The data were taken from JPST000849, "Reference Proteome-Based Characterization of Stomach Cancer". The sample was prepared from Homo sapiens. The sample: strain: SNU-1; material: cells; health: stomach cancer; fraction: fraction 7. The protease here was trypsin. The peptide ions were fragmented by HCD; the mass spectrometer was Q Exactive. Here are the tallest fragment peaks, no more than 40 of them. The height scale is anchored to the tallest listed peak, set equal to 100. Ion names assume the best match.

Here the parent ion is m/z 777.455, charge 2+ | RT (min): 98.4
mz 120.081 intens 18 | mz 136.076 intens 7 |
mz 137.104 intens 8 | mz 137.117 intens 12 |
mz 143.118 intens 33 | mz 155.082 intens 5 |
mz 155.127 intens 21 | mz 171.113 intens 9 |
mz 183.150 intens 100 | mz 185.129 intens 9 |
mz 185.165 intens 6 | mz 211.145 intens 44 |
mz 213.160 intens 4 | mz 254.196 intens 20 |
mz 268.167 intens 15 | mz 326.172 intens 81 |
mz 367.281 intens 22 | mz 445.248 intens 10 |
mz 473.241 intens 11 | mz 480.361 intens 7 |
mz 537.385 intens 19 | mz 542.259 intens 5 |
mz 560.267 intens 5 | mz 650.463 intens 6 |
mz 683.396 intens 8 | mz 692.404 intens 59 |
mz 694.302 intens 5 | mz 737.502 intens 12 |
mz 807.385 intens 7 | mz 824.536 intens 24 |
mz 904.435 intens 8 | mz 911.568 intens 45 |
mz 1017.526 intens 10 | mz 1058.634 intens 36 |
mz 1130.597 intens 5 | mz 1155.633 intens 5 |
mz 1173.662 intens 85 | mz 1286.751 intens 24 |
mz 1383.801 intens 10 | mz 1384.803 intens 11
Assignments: {"Imm-F": 120.08, "y1-18": 137.12, "a2": 143.12, "y1": 155.13, "b2": 171.11, "IP-28 internal": 183.15, "IV-28 internal": 185.17, "IP internal": 211.15, "IV internal": 213.16, "y2": 254.20, "b3": 268.17, "PLD internal": 326.17, "y3": 367.28, "PLDF internal": 473.24, "y4": 480.36, "y5": 537.39, "y6": 650.46, "y13-18^2": 683.40, "y13^2": 692.40, "y7": 737.50, "y8": 824.54, "b9": 904.44, "y9": 911.57, "b10": 1017.53, "y10": 1058.63, "y11": 1173.66, "y12": 1286.75, "y13": 1383.80, "y13 isotope": 1384.80}
Best candidate: GIPLDFSSSLGIIVK(+8.01)
Probability: 99%
Theoretical neutral mass: 1552.8956 Da
Explained intensity: 92%
Backbone bonds with an ion: 13 of 14
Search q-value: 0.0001
Observed mass: 1552.895 Da
Order taken from the database: G1-I2